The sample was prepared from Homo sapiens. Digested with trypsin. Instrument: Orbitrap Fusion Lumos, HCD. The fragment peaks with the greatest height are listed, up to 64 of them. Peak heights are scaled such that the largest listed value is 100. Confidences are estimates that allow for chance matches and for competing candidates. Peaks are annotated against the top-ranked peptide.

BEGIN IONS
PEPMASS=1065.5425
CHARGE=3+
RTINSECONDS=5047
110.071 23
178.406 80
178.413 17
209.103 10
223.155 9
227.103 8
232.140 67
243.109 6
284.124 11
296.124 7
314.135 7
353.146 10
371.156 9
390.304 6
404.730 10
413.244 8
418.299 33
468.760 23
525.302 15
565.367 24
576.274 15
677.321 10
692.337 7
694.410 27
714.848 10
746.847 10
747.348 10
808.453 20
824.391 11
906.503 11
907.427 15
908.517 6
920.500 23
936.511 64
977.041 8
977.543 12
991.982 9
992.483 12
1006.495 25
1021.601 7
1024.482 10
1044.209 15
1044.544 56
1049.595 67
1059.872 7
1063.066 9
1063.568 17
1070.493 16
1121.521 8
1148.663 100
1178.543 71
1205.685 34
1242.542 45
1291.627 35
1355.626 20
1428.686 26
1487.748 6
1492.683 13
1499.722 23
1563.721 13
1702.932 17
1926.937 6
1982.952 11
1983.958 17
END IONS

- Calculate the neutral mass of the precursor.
  Mass (neutral) 3193.606 Da, computed as (m/z − 1.00728) × 3.

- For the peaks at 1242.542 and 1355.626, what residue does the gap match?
  Difference 113.084, in line with leucine or isoleucine (L/I) (residue mass 113.084).

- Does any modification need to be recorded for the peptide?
  Yes, specifically a TMTpro tag on the N-terminus and oxidation on M19.

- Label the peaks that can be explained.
  232.14 is y2; 576.27 is y6; 677.32 is y7; 824.39 is y8; 1070.49 is y10; 1242.54 is y12; 1355.63 is y13; 1492.68 is y14; 746.85 is y14 2+; 1563.72 is y15; 418.30 is b1; 565.37 is b2; 694.41 is b3; 808.45 is b4; 936.51 is b5; 1049.60 is b6; 1148.66 is b7; 1205.69 is b8; 1702.93 is b13; 920.50 is b14 2+; 977.04 is b15 2+; 1063.07 is b17 2+; 907.43 is y9-CH4SO; 1006.50 is y10-CH4SO; 1121.52 is y11-CH4SO; 1178.54 is y12-CH4SO; 1291.63 is y13-CH4SO; 1428.69 is y14-CH4SO; 714.85 is y14-CH4SO 2+; 1499.72 is y15-CH4SO; 1982.95 is y20-CH4SO; 390.30 is a1; 908.52 is a5; 1021.60 is a6; 1044.21 is p-CH4SO 3+; 1059.87 is p-NH3 3+; 209.10 is AH internal; 227.10 is PE internal; 243.11 is NQ internal; 284.12 is GPE internal; 296.12 is PES-H2O internal; 314.14 is PES internal; 371.16 is GPES internal; 110.07 is imm(H); 747.35 is y14 2+ M+1; 977.54 is b15 2+ M+1; 1063.57 is b17 2+ M+1; 1983.96 is y20-CH4SO M+1

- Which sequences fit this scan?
  [TMTpro]-LFENQLVGPESIAHIGDVM[Oxidation]FTGTADGR
Probability: 99%

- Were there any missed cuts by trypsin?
  Zero.

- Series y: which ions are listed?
  y2, y6, y7, y8, y10, y12, y13, y14 and y15.

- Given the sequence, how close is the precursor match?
  Using the theoretical m/z of 1065.5419, one obtains an error of +0.6 ppm.

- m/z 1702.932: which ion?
  mz=1702.932; ion=b13; description=the first 13 residues (LFENQLVGPESIA), charge 1+